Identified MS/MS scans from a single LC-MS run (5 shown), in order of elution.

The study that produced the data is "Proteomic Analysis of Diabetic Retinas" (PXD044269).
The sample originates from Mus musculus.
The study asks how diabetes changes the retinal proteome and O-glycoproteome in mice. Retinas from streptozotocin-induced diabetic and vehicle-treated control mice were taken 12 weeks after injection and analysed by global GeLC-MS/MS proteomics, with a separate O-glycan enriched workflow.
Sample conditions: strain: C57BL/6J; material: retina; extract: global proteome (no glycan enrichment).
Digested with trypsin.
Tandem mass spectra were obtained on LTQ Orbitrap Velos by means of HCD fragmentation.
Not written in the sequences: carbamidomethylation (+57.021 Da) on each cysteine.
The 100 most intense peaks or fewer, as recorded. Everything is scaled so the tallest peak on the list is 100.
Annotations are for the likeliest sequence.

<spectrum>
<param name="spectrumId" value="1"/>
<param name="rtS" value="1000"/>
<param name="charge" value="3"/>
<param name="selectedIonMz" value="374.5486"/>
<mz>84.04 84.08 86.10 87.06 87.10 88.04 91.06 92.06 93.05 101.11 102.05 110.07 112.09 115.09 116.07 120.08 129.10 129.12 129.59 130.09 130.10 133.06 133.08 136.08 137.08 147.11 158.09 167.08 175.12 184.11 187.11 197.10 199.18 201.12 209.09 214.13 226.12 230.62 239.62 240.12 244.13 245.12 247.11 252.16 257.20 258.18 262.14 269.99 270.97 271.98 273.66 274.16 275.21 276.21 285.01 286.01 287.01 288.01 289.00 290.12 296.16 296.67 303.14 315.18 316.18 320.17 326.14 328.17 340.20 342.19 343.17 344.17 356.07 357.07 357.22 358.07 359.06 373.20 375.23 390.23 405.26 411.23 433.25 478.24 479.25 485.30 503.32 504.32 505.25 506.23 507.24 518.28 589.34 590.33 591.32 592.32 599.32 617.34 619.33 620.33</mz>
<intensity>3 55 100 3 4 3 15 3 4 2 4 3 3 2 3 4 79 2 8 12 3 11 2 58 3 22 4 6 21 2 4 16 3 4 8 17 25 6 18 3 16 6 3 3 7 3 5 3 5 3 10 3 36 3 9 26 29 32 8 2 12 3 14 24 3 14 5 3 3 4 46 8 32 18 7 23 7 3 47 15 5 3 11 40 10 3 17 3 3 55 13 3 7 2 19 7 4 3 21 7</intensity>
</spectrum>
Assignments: 86.10 imm. L/I, 129.10 y1-H2O, 136.08 imm. Y, 84.08 imm. K-NH3, 506.23 b4, 343.17 b3, 478.24 a4, 275.21 y2, 315.18 a3, 147.11 y1, 503.32 y4, 214.13 b2, 197.10 b2-NH3, 390.23 y3, 507.24 b4 isotope, 130.09 y1-NH3, 479.25 a4 isotope, 129.59 y2-NH3 2+, 257.20 y2-H2O, 326.14 b3-NH3, 87.10 imm. L/I isotope, 187.11 y3-NH3 2+, 137.08 imm. Y isotope, 252.16 y4 2+, 504.32 y4 isotope, 112.09 imm. R-NH3, 276.21 y2 isotope, 88.04 imm. D, 316.18 a3 isotope, 258.18 y2-NH3, 101.11 imm. K
Sequence: GRQ[+0.9840]YLLDKK [99%]
Chemical formula: C50H84N14O15; Precursor error: -0.1 ppm

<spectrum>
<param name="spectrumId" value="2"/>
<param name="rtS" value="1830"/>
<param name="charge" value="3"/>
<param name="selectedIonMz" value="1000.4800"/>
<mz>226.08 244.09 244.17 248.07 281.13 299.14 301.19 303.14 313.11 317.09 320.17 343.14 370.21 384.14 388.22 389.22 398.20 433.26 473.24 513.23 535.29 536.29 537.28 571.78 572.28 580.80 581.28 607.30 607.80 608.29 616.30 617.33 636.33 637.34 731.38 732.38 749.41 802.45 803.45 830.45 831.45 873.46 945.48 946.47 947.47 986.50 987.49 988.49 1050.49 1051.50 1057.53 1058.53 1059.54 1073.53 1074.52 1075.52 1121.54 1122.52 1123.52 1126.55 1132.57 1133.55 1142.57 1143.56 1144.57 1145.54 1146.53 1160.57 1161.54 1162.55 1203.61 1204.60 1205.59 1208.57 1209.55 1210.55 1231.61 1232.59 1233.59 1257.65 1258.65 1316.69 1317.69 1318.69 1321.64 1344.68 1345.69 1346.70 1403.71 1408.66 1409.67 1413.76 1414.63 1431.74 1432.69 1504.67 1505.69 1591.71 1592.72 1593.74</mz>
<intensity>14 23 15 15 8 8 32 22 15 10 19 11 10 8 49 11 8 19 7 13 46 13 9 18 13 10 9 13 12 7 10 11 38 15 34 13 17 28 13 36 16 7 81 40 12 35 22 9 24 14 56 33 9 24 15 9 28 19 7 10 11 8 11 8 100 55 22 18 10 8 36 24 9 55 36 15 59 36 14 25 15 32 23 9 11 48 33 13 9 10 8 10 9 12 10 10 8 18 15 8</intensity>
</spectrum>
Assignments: 1144.57 y12-CH4SO, 945.48 b8, 1231.61 b11, 1057.53 y11-CH4SO, 1208.57 y12, 388.22 y4, 1344.68 b12, 535.29 y5, 946.47 b8 isotope, 636.33 y6, 1203.61 a11, 830.45 b7, 986.50 y10-CH4SO, 731.38 b6, 1345.69 b12 isotope, 1058.53 y11-CH4SO isotope, 1316.69 a12, 301.19 y3, 802.45 a7, 1121.54 y11, 1257.65 y13-CH4SO, 1050.49 y10, 1073.53 b9, 1317.69 a12 isotope, 244.09 internal DQ, 303.14 b2-NH3, 987.49 y10-CH4SO isotope, 320.17 b2, 433.26 b3, 571.78 b10-H2O 2+, 1160.57 b10, 749.41 y7, 831.45 b7 isotope, 248.07 internal SC, 313.11 internal SAD[-18.0106]G, 244.17 y2, 1258.65 y13-CH4SO isotope, 637.34 y6 isotope, 226.08 internal AD[-18.0106]G, 572.28 b10-H2O 2+ isotope, 1346.70 b12 2nd isotope, 536.29 y5 isotope, 732.38 b6 isotope, 513.23 internal PSNVD, 607.30 b11-H2O 2+, 803.45 a7 isotope, 607.80 b11-H2O 2+ isotope, 1431.74 b13, 1321.64 y13, 389.22 y4 isotope, 1132.57 a10, 617.33 b5, 1408.66 y14, 616.30 b11 2+, 370.21 y4-H2O, 1059.54 y11-CH4SO 2nd isotope, 988.49 y10-CH4SO 2nd isotope, 1318.69 a12 2nd isotope, 537.28 b9 2+, 299.14 internal PSN, 1409.67 y14 isotope, 281.13 internal PSN-H2O, 398.20 internal PSNV, 473.24 b8 2+
Sequence: YRLPSNVDQSALSCSLSAD[-18.0106]GM[+15.9949]LTFSGPK [85%]; or something else [15%]
Chemical formula: C128H203N35O44S2; Precursor error: +0.6 ppm

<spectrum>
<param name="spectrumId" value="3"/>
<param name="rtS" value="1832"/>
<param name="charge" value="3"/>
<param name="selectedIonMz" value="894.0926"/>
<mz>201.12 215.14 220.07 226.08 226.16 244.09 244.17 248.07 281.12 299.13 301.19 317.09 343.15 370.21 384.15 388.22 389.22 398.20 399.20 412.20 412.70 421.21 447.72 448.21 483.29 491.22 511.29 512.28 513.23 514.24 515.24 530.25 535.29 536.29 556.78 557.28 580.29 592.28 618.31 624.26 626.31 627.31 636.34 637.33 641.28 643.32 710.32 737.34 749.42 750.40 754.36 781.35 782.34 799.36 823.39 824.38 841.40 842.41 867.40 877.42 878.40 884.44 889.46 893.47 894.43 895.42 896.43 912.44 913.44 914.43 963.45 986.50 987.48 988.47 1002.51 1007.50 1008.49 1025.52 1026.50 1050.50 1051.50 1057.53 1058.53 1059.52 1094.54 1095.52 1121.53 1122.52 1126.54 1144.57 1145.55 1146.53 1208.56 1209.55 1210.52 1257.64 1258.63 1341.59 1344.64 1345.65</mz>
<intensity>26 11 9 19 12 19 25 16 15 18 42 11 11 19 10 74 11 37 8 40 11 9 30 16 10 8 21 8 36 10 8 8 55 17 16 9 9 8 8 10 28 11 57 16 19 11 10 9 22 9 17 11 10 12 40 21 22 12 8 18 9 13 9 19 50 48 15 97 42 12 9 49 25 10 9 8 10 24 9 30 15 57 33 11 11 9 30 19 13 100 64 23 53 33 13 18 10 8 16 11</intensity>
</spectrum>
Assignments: 1144.57 y12-CH4SO, 912.44 b9, 388.22 y4, 1057.53 y11-CH4SO, 636.34 y6, 535.29 y5, 1208.56 y12, 986.50 y10-CH4SO, 301.19 y3, 823.39 b8-H2O, 398.20 internal PSNV, 513.23 internal PSNVD, 1058.53 y11-CH4SO isotope, 1121.53 y11, 1050.50 y10, 626.31 b6, 244.17 y2, 1025.52 b10, 841.40 b8, 749.42 y7, 824.38 b8-NH3, 511.29 b5, 370.21 y4-H2O, 641.28 internal PSNVDQ, 226.08 internal AD[-18.0106]G, 299.13 internal PSN, 754.36 b7, 536.29 y5 isotope, 637.33 y6 isotope, 281.12 internal PSN-H2O, 1051.50 y10 isotope, 884.44 a9, 842.41 b8 isotope, 226.16 y2-H2O, 389.22 y4 isotope, 1094.54 b11-H2O, 483.29 a5, 1008.49 b10-NH3, 1095.52 b11-NH3, 737.34 b7-NH3, 1007.50 b10-H2O, 1341.59 b13-H2O
Sequence: LPSNVDQSALSCSLSAD[-18.0106]GM[+15.9949]LTFSGPK [85%]; or something else [15%]
Chemical formula: C113H182N30O41S2; Precursor error: +1.5 ppm

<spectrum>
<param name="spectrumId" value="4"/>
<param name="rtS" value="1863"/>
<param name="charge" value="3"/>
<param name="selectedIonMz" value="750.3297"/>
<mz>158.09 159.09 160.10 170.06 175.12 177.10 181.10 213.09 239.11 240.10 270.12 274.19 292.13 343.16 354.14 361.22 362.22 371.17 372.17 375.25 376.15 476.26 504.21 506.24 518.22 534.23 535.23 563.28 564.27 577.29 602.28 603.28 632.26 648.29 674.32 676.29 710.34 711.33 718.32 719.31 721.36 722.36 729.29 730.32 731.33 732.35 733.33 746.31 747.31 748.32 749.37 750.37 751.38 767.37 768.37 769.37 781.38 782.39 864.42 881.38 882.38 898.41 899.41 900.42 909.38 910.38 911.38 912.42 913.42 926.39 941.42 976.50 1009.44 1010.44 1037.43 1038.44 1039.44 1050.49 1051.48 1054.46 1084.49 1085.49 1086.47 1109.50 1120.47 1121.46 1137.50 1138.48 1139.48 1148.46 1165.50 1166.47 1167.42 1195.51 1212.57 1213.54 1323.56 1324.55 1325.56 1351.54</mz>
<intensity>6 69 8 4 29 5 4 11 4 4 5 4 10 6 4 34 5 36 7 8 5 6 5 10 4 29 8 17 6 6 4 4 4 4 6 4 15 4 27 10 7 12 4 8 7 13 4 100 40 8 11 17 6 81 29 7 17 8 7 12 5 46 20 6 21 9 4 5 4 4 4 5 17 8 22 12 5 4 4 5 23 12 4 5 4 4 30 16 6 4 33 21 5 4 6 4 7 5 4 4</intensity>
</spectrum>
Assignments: 746.31 b6, 767.37 y7, 159.09 imm. W, 898.41 y8, 747.31 b6 isotope, 371.17 b3, 361.22 y3, 1165.50 b9, 1137.50 a9, 534.23 b4, 768.37 y7 isotope, 175.12 y1, 718.32 a6, 1084.49 y9, 1037.43 b8, 909.38 b7, 899.41 y8 isotope, 563.28 y5, 1009.44 a8, 710.34 y6, 1085.49 y9 isotope, 1038.44 b8 isotope, 881.38 y8-NH3, 213.09 internal PD, 719.31 a6 isotope, 292.13 internal YQ, 506.24 a4, 910.38 b7 isotope, 1010.44 a8 isotope, 160.10 imm. W isotope, 535.23 b4 isotope, 748.32 b6 2nd isotope, 1323.56 y11-NH3, 769.37 y7 2nd isotope, 372.17 b3 isotope, 900.42 y8 2nd isotope, 476.26 y4, 158.09 y1-NH3, 1212.57 y10, 504.21 internal PDYQ, 882.38 y8-NH3 isotope, 362.22 y3 isotope, 1039.44 b8 2nd isotope, 239.11 b2-NH3, 676.29 b10 2+, 1195.51 y10-NH3, 354.14 b3-NH3, 632.26 internal PDYQQ, 274.19 y2, 729.29 b6-NH3, 911.38 b7 2nd isotope, 1148.46 b9-NH3
Sequence: [+42.0106]-RGDYPDYQQWMGFSDSVR [90%]
Chemical formula: C99H137N27O32S; Precursor error: +1.3 ppm

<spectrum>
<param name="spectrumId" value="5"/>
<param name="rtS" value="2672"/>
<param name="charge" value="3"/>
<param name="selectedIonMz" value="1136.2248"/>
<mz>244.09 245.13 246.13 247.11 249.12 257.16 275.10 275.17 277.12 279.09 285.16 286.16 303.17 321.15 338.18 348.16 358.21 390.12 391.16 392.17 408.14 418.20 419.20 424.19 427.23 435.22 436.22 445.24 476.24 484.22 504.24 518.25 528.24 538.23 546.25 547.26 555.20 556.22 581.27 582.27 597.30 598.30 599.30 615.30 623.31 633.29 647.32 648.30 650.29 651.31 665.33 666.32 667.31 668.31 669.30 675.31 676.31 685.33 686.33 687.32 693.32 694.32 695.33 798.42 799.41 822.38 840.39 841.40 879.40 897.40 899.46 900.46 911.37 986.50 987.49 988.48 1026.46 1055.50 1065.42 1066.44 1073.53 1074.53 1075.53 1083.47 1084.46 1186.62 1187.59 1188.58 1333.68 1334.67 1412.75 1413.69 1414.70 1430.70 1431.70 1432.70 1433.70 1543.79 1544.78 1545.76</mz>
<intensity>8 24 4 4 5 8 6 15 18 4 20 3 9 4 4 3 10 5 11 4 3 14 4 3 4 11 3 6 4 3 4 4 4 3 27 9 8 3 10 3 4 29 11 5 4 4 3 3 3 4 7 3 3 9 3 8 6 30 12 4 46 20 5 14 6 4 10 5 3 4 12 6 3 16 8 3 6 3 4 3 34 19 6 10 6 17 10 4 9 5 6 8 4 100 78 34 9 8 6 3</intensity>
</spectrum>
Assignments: 1430.70 y12, 1431.70 y12 isotope, 693.32 b5, 1432.70 y12 2nd isotope, 1073.53 y9, 685.33 y5, 598.30 y4, 546.25 b4, 245.13 internal PF, 694.32 b5 isotope, 285.16 b2-H2O, 1074.53 y9 isotope, 277.12 internal FE, 1186.62 y10, 986.50 y8, 275.17 a2, 798.42 y6, 418.20 b3, 899.46 y7, 686.33 y5 isotope, 435.22 internal FLSS, 599.30 y4 isotope, 391.16 internal FDQ, 1083.47 b9, 581.27 y4-NH3, 840.39 b6, 358.21 internal LPF, 1433.70 y12 3rd isotope, 547.26 b4 isotope, 668.31 y5-NH3, 1333.68 y11, 303.17 b2, 987.49 y8 isotope, 244.09 internal DQ, 675.31 b5-H2O, 1543.79 y13, 555.20 internal FEYD, 1413.69 y12-NH3, 665.33 a5, 445.24 internal PFLS, 799.41 y6 isotope, 1075.53 y9 2nd isotope, 1026.46 b8, 676.31 b5-H2O isotope, 900.46 y7 isotope, 695.33 b5 2nd isotope, 249.12 internal FE-CO, 321.15 y2-NH3, 279.09 internal YD, 528.24 b4-H2O, 897.40 b7, 246.13 internal PF isotope, 1414.70 y12-NH3 isotope, 338.18 y2, 822.38 b6-H2O, 687.32 y5 2nd isotope, 286.16 b2-H2O isotope, 408.14 internal EYD, 484.22 y3-NH3, 538.23 internal FDQF, 582.27 y4-NH3 isotope, 879.40 b7-H2O, 1055.50 y9-H2O
Sequence: [+42.0106]-LFDQFFGEGLFEYDLLPFLSSTISPYYR [90%]
Chemical formula: C166H228N32O46; Precursor error: +1.2 ppm